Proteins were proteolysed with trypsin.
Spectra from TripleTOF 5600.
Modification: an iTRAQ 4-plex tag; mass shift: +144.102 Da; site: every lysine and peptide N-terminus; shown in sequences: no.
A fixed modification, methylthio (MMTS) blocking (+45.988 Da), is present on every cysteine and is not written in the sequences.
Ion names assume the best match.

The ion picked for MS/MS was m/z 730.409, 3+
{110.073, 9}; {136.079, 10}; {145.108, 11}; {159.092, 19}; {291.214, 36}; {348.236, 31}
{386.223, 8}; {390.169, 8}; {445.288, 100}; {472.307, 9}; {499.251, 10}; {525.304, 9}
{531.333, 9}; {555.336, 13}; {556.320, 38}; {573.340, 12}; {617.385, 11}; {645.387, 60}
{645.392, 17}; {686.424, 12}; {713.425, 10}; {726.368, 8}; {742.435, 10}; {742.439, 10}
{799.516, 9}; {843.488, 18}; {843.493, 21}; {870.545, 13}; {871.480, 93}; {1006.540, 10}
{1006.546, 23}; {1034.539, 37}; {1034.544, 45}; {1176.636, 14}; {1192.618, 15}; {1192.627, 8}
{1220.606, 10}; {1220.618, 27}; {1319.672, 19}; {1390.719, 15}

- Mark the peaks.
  [(291.214, "y1"), (348.236, "y2"), (445.288, "y3"), (573.340, "y4"), (686.424, "y5"), (799.516, "y6"), (870.545, "y7"), (645.392, "b4"), (742.439, "b5"), (871.480, "b6"), (1034.544, "b7"), (1220.618, "b8"), (1319.672, "b9"), (1390.719, "b10"), (555.336, "y4-H2O"), (556.320, "y4-NH3"), (843.488, "a6"), (1006.546, "a7"), (1192.627, "a8"), (159.092, "W immonium"), (145.108, "tag ion")]

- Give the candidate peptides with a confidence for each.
  #1 GKGNPEYWVALIQPGK, very high

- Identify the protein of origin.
  Large ribosomal subunit protein uL16 (rplP, B5ELY6), residues 86 to 101.

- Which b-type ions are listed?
  b4, b5, b6, b7, b8, b9 and b10.

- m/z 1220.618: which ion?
  mz=1220.618; ion=b8; description=the first 8 residues (GKGNPEYW), charge 1+